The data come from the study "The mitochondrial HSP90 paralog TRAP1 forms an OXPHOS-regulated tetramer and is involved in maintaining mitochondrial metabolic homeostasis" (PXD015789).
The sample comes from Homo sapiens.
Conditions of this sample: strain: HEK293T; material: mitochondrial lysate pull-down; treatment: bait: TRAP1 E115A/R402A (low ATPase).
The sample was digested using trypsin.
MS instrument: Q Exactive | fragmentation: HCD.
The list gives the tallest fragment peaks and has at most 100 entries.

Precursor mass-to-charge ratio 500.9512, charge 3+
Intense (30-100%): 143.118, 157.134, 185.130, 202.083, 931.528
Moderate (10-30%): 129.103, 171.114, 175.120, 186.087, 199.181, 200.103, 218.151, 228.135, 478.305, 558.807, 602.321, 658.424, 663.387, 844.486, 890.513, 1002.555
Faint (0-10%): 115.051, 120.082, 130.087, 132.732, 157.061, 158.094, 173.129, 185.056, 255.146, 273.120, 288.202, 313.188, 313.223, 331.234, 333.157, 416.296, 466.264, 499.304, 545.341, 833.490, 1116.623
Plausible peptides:
- NILGTATWAERLR	good, 90%
Elemental formula: C66H109N21O19
Calculated monoisotopic mass: 1499.8209 Da
Mass error: +7.3 ppm
Matched intensity: 18%
Taxon: Homo sapiens
Stretches of unproven order: N1-I2, L3-T5, T7-R11
Ions assigned: y1 +R at 175.120; y2 +L at 288.202; y7 at 931.528; y7++ at 466.264; y8 +A at 1002.555; b2 +NI at 228.135; y1-NH3 at 158.094; a3 at 313.223